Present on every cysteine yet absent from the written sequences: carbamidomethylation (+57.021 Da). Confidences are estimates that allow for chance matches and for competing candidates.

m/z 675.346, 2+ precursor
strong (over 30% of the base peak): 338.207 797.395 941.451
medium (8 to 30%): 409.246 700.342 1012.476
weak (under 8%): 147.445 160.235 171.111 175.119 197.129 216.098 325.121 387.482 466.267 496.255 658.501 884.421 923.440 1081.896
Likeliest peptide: (pyro)-QILAGSPGFSSFR (very strong)
Explained intensity: 95%; Backbone bonds with an ion: 7 of 12; Source protein: Erythroid differentiation-related factor 1 (LOC113495431, A0A7E5VNQ5); Measured neutral mass: 1348.677 Da; Order not shown by the fragments: Q1-L3, G8-F9, S10-F12
Fragment assignments: y1 = 175.119; a2 = 197.129; internal AGS = 216.098; b3 = 338.207; b4 = 409.246; b5 = 466.267; y4 = 496.255; y6 = 700.342; y7 = 797.395; y8 = 884.421; y9-18 = 923.440; y9 = 941.451; y10 = 1012.476

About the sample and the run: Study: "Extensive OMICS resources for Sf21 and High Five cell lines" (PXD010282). The study's record names Spodoptera frugiperda and Trichoplusia ni. The sample: strain: High Five; material: cells; extract: tryptic peptides, high pH reversed-phase prefractionated; method: MaxQuant Andromeda peak list, HCD FTMS. The digesting enzyme was trypsin. The peak lists were processed by MaxQuant, which moves fragments of known charge to their 1+ m/z.